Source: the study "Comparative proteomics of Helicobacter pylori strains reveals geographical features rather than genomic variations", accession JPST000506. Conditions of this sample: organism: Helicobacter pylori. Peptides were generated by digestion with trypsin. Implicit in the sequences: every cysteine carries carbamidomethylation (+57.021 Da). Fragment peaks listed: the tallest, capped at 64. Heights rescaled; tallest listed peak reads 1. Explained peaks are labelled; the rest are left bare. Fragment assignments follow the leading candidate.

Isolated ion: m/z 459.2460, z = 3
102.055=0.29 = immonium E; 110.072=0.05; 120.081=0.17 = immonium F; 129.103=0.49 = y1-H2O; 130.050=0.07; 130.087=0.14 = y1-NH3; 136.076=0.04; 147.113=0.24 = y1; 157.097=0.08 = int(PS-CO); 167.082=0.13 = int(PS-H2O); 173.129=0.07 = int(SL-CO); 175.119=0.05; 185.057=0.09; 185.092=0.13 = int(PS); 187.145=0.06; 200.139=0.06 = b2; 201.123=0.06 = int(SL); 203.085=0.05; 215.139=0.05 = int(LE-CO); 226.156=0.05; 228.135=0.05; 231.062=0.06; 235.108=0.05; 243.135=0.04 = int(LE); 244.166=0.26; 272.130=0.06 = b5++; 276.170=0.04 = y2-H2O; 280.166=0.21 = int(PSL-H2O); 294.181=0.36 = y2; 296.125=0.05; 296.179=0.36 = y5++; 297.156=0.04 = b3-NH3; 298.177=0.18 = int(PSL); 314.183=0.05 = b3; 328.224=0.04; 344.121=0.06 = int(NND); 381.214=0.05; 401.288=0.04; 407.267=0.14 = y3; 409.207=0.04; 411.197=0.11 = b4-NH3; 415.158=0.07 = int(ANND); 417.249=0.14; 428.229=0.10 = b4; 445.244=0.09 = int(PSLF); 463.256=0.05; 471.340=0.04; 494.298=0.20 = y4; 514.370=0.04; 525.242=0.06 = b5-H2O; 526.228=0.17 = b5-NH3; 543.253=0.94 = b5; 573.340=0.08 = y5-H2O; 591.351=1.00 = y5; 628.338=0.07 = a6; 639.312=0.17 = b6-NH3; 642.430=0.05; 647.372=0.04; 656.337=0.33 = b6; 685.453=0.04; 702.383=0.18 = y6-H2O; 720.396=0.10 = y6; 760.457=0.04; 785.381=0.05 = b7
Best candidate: KANNDLEPSLFK, 99%
Modifications: none | Elemental formula: C61H98N16O20 | Share of listed intensity explained: 82% | Bonds covered: 10 of 11 | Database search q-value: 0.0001 | From protein: Arginine--tRNA ligase (argS, A0AAD1DCS8) | Organism: Helicobacter pylori | Measured neutral mass: 1374.716 Da | Residues whose order the peaks leave open: K1-A2